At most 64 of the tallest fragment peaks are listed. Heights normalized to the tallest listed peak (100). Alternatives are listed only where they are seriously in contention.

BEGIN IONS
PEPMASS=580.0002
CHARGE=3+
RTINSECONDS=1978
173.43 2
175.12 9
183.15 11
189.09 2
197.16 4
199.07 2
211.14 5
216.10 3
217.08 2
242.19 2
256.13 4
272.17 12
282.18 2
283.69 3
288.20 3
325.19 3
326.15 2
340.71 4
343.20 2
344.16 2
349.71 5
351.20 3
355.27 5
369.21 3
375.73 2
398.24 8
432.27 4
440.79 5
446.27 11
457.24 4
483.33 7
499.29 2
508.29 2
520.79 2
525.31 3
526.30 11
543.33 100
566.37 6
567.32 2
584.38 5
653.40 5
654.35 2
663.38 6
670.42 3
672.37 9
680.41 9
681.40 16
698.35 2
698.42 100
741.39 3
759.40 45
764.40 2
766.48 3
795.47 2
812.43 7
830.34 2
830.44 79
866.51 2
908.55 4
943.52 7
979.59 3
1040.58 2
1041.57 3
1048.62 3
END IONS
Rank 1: KLIGATNPLASEPGTIR
P(correct): 85%
Could also be: KIIGATNPLASEPGTIR (10%)
Modified residues: none
Intensity explained: 91%
Residues the ladder does not order: K1-L2, G4-A5, G14-T15
Peaks accounted for, taking the likeliest candidate: 175.12 -> y1, 288.20 -> y2, 446.27 -> y4, 543.33 -> y5, 272.17 -> y5^2+, 672.37 -> y6, 759.40 -> y7, 830.44 -> y8, 943.52 -> y9, 1040.58 -> y10, 520.79 -> y10^2+, 242.19 -> b2, 355.27 -> b3, 483.33 -> b5, 584.38 -> b6, 698.42 -> b7, 349.71 -> b7^2+, 795.47 -> b8, 398.24 -> b8^2+, 908.55 -> b9, 979.59 -> b10, 525.31 -> y5-H2O, 526.30 -> y5-NH3, 654.35 -> y6-H2O, 741.39 -> y7-H2O, 812.43 -> y8-H2O, 566.37 -> b6-H2O, 283.69 -> b6-H2O^2+, 680.41 -> b7-H2O, 681.40 -> b7-NH3, 340.71 -> b7-H2O^2+, 1048.62 -> b11-H2O, 670.42 -> a7, 183.15 -> internal PL-CO, 189.09 -> internal SE-CO, 199.07 -> internal SE-H2O, 211.14 -> internal PL, 216.10 -> internal TN, 217.08 -> internal SE, 256.13 -> internal PGT, 282.18 -> internal PLA, 325.19 -> internal NPL, 343.20 -> internal IGAT, 344.16 -> internal GATN, 369.21 -> internal PLAS, 1041.57 -> y10 isotope

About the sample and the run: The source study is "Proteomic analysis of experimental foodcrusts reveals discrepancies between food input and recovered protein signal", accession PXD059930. Proteolysis was carried out with trypsin. Spectra were acquired by HCD fragmentation; the instrument was Orbitrap Fusion.